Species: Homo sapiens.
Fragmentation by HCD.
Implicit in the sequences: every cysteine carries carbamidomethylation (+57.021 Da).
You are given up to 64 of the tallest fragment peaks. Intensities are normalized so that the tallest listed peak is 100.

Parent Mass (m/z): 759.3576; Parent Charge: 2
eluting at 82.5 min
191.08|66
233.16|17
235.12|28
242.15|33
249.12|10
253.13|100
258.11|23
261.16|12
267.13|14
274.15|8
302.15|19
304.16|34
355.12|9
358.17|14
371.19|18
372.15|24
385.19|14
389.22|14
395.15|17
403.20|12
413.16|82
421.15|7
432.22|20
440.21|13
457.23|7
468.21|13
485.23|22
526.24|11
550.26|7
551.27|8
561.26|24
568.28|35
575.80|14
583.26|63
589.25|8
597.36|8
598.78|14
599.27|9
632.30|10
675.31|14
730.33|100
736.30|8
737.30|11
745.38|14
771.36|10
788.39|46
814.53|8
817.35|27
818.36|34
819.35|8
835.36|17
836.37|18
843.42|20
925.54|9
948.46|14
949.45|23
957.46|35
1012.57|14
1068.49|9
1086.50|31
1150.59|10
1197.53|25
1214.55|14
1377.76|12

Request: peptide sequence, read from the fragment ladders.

At charge 2+, a precursor m/z of 759.3576 gives a neutral mass of 1516.701 Da.

y series from the C-terminal end, starting value H2O + H+ (19.018):
y2 253.13: +234.11 = possibly A + Y, or F + S, or H + P (order not shown)
y3 413.16: +160.03 = C(+57.02)
y4 526.24: +113.08 = L/I
y5 583.26: +57.02 = G
y6 730.33: +147.07 = F
y7 843.42: +113.09 = L/I
y8 957.46: +114.04 = N
y9 1086.50: +129.04 = E
y10 1214.55: +128.05 = Q
The last y ion falls 303.16 short of MH+, which corresponds to possibly F + R (order not shown)

b series, N-terminal end first, starting from the mass of a proton (1.007):
b1 191.08: +190.07 = F with the terminal +43.01
b2 304.16: +113.08 = L/I
b3 432.22: +128.06 = Q
b4 561.26: +129.04 = E
b5 675.31: +114.05 = N
b6 788.39: +113.08 = L/I

These singly charged ions give only part of the sequence: [+43.0058]-FLQENLFGLC[234.11]. Each L may be isoleucine.

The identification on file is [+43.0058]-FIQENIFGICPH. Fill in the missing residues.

Gap 234.11 -> PH (234.112)
Whole peptide: calculated 1516.713 Da, measured 1516.701.

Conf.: confident, 99%
Fragment annotation:
| m/z | ion |
|---|---|
| 191.08 | b1 |
| 233.16 | int. IF-CO |
| 235.12 | y2-H2O |
| 242.15 | int. IQ |
| 253.13 | y2 |
| 258.11 | int. QE |
| 261.16 | int. IF |
| 304.16 | b2 |
| 371.19 | int. IQE |
| 372.15 | int. QEN |
| 395.15 | y3-H2O |
| 413.16 | y3 |
| 432.22 | b3 |
| 485.23 | int. IQEN |
| 526.24 | y4 |
| 561.26 | b4 |
| 583.26 | y5 |
| 598.78 | y10-H2O++ |
| 599.27 | y10-NH3++ |
| 675.31 | b5 |
| 730.33 | y6 |
| 771.36 | b6-NH3 |
| 788.39 | b6 |
| 843.42 | y7 |
| 957.46 | y8 |
| 1068.49 | y9-H2O |
| 1086.50 | y9 |
| 1197.53 | y10-NH3 |
| 1214.55 | y10 |